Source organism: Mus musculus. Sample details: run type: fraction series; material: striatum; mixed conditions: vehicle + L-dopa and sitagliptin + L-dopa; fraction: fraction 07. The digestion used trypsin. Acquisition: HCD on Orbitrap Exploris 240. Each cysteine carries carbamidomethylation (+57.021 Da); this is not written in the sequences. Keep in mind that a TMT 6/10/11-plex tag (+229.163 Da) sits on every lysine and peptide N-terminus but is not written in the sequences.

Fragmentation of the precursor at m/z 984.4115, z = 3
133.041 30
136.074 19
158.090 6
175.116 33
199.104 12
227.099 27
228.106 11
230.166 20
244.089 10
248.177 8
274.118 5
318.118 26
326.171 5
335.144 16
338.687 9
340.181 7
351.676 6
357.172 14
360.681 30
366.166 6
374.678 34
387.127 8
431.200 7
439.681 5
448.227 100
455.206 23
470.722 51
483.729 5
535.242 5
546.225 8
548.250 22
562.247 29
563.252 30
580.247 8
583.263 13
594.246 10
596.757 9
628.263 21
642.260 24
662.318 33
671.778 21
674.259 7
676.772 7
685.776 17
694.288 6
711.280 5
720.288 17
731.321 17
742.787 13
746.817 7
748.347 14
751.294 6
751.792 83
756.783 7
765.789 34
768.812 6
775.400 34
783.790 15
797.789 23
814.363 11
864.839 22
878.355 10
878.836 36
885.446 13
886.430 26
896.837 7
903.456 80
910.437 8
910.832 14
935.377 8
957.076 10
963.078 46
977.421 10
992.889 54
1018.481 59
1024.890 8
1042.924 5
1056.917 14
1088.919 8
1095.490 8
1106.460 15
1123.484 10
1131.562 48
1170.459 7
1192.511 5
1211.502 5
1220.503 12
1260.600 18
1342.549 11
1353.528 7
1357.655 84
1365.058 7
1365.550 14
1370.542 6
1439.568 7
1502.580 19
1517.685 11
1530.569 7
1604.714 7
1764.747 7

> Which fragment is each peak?
448.227 -> y3, 1357.655 -> y11, 903.456 -> y7, 1018.481 -> y8, 1131.562 -> y9, 963.078 -> parent-CH4SO^3+, 374.678 -> b4^2+, 775.400 -> y6, 662.318 -> y5, 175.116 -> y1, 563.252 -> y4, 133.041 -> immonium C(cam), 227.099 -> PE internal, 886.430 -> y7-NH3, 318.118 -> y2-NH3, 455.206 -> PELD internal, 797.789 -> b10^2+, 230.166 -> whole tag, 136.074 -> immonium Y, 1260.600 -> y10, 731.321 -> b4-NH3, 335.144 -> y2, 357.172 -> LDQ internal, 910.832 -> b12^2+, 748.347 -> b4, 885.446 -> y7-H2O, 583.263 -> PELDQ internal, 199.104 -> PE-CO internal, 1517.685 -> y12, 594.246 -> b7^2+, 244.089 -> DQ internal, 1123.484 -> b7-CH4SO, 878.355 -> b5-NH3, 387.127 -> CPE internal, 546.225 -> y4-NH3, 1024.890 -> b14^2+, 1088.919 -> b15^2+, 1530.569 -> b10-CH4SO, 1764.747 -> y14, 674.259 -> b8^2+, 1604.714 -> y13, 340.181 -> PEL internal, 431.200 -> y3-NH3, 1170.459 -> b7-NH3, 366.166 -> b4-NH3^2+, 1370.542 -> b9-CH4SO, 158.090 -> y1-NH3, 274.118 -> IC internal, 439.681 -> b5-NH3^2+

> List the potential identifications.
1) SCRDM[Oxidation]YECSCPELDQLVDICR, probability 0.99

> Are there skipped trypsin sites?
1, located after R3.

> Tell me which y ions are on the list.
y1, y2, y3, y4, y5, y6, y7, y8, y9, y10, y11, y12, y13 and y14.

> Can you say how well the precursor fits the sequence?
The computed m/z is 984.4270; the error is therefore -15.7 ppm.